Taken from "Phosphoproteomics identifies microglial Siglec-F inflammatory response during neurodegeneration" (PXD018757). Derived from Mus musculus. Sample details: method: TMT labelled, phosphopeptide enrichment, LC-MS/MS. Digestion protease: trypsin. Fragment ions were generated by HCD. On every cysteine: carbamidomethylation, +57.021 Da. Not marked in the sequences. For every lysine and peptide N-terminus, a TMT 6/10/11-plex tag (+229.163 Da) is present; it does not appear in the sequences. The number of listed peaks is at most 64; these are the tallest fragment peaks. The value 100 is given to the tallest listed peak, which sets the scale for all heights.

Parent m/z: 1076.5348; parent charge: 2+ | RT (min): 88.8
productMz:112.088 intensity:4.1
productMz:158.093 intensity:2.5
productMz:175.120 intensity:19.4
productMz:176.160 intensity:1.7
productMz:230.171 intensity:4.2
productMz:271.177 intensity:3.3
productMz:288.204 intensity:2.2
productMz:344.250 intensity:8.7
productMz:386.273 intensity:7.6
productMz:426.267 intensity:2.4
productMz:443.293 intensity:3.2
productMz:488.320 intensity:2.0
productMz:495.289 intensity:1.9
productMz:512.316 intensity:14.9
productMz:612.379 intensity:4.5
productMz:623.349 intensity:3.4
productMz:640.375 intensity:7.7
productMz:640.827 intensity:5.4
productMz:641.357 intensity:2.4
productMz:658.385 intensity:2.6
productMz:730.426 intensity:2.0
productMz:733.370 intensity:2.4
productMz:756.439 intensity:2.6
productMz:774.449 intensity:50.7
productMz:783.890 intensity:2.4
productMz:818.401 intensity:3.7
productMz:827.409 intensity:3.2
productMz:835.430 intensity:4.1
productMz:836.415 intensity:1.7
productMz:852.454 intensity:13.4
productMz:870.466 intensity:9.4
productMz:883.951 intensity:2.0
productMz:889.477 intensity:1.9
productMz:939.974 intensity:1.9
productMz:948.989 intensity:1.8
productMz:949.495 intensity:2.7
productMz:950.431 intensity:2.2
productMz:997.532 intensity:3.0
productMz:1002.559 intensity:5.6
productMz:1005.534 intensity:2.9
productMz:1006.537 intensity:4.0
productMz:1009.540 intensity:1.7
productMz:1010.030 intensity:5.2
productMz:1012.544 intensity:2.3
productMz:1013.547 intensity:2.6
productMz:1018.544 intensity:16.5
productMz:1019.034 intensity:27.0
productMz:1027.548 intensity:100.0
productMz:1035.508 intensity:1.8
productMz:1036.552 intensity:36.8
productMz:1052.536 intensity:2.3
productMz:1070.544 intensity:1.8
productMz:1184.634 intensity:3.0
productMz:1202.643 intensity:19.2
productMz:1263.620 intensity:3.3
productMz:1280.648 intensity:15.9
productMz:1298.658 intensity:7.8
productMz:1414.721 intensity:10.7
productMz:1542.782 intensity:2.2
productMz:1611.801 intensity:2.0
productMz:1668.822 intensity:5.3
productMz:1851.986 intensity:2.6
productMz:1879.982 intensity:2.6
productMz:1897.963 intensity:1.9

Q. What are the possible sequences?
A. RGS(ph)QPDAELDGAGTSLLR
Assignment confidence: secure

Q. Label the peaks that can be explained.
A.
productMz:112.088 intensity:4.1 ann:imm(R-NH3)
productMz:158.093 intensity:2.5 ann:y1-NH3
productMz:175.120 intensity:19.4 ann:y1
productMz:176.160 intensity:1.7 ann:unassigned
productMz:230.171 intensity:4.2 ann:intact tag
productMz:271.177 intensity:3.3 ann:y2-NH3
productMz:288.204 intensity:2.2 ann:y2
productMz:344.250 intensity:8.7 ann:unassigned
productMz:386.273 intensity:7.6 ann:b1
productMz:426.267 intensity:2.4 ann:b2-NH3
productMz:443.293 intensity:3.2 ann:b2
productMz:488.320 intensity:2.0 ann:y4
productMz:495.289 intensity:1.9 ann:unassigned
productMz:512.316 intensity:14.9 ann:b3-H3PO4
productMz:612.379 intensity:4.5 ann:unassigned
productMz:623.349 intensity:3.4 ann:unassigned
productMz:640.375 intensity:7.7 ann:b4-H3PO4
productMz:640.827 intensity:5.4 ann:b10-H3PO4(2+)
productMz:641.357 intensity:2.4 ann:unassigned
productMz:658.385 intensity:2.6 ann:unassigned
productMz:730.426 intensity:2.0 ann:unassigned
productMz:733.370 intensity:2.4 ann:b13-H3PO4(2+)
productMz:756.439 intensity:2.6 ann:y8-H2O
productMz:774.449 intensity:50.7 ann:y8
productMz:783.890 intensity:2.4 ann:b14-H3PO4(2+)
productMz:818.401 intensity:3.7 ann:unassigned
productMz:827.409 intensity:3.2 ann:b15-H3PO4(2+)
productMz:835.430 intensity:4.1 ann:unassigned
productMz:836.415 intensity:1.7 ann:unassigned
productMz:852.454 intensity:13.4 ann:b6-H3PO4
productMz:870.466 intensity:9.4 ann:unassigned
productMz:883.951 intensity:2.0 ann:b16-H3PO4(2+)
productMz:889.477 intensity:1.9 ann:y9
productMz:939.974 intensity:1.9 ann:unassigned
productMz:948.989 intensity:1.8 ann:unassigned
productMz:949.495 intensity:2.7 ann:unassigned
productMz:950.431 intensity:2.2 ann:b6
productMz:997.532 intensity:3.0 ann:unassigned
productMz:1002.559 intensity:5.6 ann:y10
productMz:1005.534 intensity:2.9 ann:unassigned
productMz:1006.537 intensity:4.0 ann:unassigned
productMz:1009.540 intensity:1.7 ann:unassigned
productMz:1010.030 intensity:5.2 ann:unassigned
productMz:1012.544 intensity:2.3 ann:unassigned
productMz:1013.547 intensity:2.6 ann:unassigned
productMz:1018.544 intensity:16.5 ann:unassigned
productMz:1019.034 intensity:27.0 ann:unassigned
productMz:1027.548 intensity:100.0 ann:parent-H3PO4(2+)
productMz:1035.508 intensity:1.8 ann:unassigned
productMz:1036.552 intensity:36.8 ann:unassigned
productMz:1052.536 intensity:2.3 ann:b8-H3PO4
productMz:1070.544 intensity:1.8 ann:unassigned
productMz:1184.634 intensity:3.0 ann:y12-H2O
productMz:1202.643 intensity:19.2 ann:y12
productMz:1263.620 intensity:3.3 ann:unassigned
productMz:1280.648 intensity:15.9 ann:b10-H3PO4
productMz:1298.658 intensity:7.8 ann:unassigned
productMz:1414.721 intensity:10.7 ann:y14
productMz:1542.782 intensity:2.2 ann:y15
productMz:1611.801 intensity:2.0 ann:y16-H3PO4
productMz:1668.822 intensity:5.3 ann:y17-H3PO4
productMz:1851.986 intensity:2.6 ann:unassigned
productMz:1879.982 intensity:2.6 ann:b17-H3PO4
productMz:1897.963 intensity:1.9 ann:unassigned